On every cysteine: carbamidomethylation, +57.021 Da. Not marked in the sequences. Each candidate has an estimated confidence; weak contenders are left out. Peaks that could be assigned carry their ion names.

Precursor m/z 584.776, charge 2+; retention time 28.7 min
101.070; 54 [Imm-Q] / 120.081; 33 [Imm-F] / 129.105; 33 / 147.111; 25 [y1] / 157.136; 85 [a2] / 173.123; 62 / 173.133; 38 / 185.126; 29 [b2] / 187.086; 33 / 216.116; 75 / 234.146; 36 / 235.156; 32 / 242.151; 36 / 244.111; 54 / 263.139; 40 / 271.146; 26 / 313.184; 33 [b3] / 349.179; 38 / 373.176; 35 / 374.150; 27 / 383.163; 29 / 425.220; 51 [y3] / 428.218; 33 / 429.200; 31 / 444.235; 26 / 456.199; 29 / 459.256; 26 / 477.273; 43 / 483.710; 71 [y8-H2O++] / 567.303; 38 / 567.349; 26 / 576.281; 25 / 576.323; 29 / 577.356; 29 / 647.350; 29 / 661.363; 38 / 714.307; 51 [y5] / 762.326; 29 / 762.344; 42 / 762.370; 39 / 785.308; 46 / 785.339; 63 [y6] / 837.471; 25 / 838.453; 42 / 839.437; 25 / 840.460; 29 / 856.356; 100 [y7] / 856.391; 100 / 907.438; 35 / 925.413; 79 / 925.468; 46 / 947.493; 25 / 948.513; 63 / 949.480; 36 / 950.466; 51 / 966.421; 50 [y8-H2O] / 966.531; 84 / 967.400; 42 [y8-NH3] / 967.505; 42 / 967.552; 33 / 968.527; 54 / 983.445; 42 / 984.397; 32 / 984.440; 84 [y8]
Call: AIQAAECMFK [0.98]
Monoisotopic mass: 1167.5417 Da; Explained intensity: 28%; Bonds covered: 6 of 9; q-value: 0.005; Observed mass: 1167.537 Da

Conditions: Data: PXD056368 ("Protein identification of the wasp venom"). Conditions of this sample: organism: Vespa mandarinia; material: venom sac (female wasp); extract: acetone-precipitated protein, SDS-PAGE in-gel tryptic digest. For digestion, trypsin was used. Source instrument: TripleTOF 5600+.